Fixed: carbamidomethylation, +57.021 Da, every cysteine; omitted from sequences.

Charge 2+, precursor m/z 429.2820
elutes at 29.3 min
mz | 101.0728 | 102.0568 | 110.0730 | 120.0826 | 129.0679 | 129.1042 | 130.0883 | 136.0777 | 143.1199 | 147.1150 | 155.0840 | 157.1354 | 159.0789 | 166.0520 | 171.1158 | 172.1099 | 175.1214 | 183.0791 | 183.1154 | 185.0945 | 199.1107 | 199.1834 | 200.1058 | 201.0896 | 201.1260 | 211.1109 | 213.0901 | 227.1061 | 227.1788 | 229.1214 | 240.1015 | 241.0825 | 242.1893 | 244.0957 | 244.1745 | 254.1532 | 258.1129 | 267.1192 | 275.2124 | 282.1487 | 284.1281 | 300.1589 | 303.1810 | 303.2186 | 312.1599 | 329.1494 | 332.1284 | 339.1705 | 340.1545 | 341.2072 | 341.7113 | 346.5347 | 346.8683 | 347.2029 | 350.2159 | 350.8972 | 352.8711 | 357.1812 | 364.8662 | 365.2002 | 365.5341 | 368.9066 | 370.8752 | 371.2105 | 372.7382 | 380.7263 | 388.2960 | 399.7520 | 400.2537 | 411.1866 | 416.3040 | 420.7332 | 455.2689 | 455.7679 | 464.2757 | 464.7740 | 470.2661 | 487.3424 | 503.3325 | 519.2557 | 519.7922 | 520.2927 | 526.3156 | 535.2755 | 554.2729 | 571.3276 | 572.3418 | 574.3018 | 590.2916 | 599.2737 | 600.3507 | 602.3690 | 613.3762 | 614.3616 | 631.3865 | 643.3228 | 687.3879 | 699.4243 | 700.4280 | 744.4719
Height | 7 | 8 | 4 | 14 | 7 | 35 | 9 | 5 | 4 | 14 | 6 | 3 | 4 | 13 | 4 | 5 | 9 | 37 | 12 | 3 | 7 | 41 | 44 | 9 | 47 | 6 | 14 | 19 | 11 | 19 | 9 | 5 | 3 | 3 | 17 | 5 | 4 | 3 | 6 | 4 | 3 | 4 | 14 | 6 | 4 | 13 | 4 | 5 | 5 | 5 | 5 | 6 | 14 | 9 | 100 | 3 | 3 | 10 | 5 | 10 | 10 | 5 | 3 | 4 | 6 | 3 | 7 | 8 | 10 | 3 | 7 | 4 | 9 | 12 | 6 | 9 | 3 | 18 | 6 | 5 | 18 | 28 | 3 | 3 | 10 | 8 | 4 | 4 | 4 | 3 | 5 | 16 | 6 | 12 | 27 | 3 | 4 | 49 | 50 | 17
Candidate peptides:
#1 LLQDIKK	good
Modified residues: none | Molecular formula: C39H72N10O11 | Theoretical neutral mass: 856.5382 Da | Bond coverage: 5 of 6 | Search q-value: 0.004 | Species: Brochothrix thermosphacta
Assigned peaks:
m/z 101.0728: immonium Q
m/z 129.1042: y1-H2O
m/z 130.0883: y1-NH3
m/z 147.1150: y1
m/z 199.1834: a2
m/z 227.1788: b2
m/z 275.2124: y2
m/z 372.7382: y6(2+)
m/z 388.2960: y3
m/z 470.2661: b4
m/z 613.3762: y5-H2O
m/z 614.3616: y5-NH3
m/z 631.3865: y5
m/z 744.4719: y6

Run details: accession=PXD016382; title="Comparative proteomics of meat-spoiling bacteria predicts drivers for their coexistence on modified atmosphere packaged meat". The sample: material: bacterial cells; medium: meat simulation medium; time: exponential growth phase. The proteins were cleaved with trypsin. The instrument was Q Exactive HF-X, and the fragmentation method was HCD.